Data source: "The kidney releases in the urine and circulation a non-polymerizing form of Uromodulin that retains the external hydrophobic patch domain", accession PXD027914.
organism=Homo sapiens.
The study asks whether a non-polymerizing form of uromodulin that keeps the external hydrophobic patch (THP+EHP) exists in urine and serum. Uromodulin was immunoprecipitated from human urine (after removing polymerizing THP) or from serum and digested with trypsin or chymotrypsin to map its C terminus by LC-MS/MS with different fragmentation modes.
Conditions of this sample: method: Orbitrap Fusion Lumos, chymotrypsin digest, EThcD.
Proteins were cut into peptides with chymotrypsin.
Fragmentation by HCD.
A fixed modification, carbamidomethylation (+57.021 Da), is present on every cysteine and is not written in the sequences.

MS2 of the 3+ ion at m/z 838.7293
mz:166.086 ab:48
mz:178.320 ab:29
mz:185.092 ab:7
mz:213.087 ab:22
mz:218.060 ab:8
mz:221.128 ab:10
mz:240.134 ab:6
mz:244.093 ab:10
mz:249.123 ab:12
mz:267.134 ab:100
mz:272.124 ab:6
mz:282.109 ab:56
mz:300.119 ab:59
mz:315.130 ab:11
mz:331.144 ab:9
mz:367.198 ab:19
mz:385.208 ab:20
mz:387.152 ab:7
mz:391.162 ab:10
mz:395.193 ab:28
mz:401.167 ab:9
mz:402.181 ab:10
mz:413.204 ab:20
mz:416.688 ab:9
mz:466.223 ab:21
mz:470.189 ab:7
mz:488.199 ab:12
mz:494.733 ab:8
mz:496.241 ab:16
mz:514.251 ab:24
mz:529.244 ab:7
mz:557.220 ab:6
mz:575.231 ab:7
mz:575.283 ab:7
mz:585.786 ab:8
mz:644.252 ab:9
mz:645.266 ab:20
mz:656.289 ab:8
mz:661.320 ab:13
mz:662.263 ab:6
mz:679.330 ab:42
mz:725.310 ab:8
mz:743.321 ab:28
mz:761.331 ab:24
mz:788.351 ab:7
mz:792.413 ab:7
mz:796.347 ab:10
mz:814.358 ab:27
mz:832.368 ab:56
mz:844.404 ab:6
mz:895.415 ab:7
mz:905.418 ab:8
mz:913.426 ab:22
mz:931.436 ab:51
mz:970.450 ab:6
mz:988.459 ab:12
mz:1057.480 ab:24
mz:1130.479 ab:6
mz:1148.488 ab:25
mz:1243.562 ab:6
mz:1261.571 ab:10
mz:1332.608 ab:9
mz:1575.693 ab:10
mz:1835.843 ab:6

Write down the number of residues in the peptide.
The peptide has 24 residues.

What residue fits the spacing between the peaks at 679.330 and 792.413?
A difference of 113.083 is observed; it matches leucine or isoleucine (L/I), residue mass 113.084.

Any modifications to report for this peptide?
No, none.

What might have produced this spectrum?
SPSDTSSVAVGCLAQDFLPDSITF
Reliability: high, 99%

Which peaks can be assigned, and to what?
267.134 y2+
300.119 internal PSD
282.109 internal PSD-H2O
832.368 b9+
931.436 b10+
166.086 y1+
679.330 y6+
743.321 b8-H2O+
814.358 b9-H2O+
1148.488 b12+
514.251 internal PDSIT
761.331 b8+
913.426 b10-H2O+
213.087 internal PD
413.204 internal LPDS
661.320 y6-H2O+
988.459 b11+
488.199 b5+
249.123 y2-H2O+
315.130 internal AQD
402.181 internal GCLA
244.093 internal QD
1575.693 b16+
391.162 internal QDF
1261.571 b13+
644.252 b7-H2O+
1332.608 b14+
331.144 internal GCL
401.167 internal PSDT
218.060 internal GC
792.413 y7+
387.152 b4+
575.231 b6+
185.092 b2+
470.189 b5-H2O+
1835.843 b18+
970.450 b11-H2O+
1130.479 b12-H2O+
557.220 b6-H2O+
662.263 b7+
272.124 b3+
1243.562 b13-H2O+

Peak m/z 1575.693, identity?
It is b16+ at m/z 1575.693: the first 16 residues (SPSDTSSVAVGCLAQD), charge 1+.

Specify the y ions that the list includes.
y1, y2, y6 and y7.

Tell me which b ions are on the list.
b2, b3, b4, b5, b6, b7, b8, b9, b10, b11, b12, b13, b14, b16 and b18.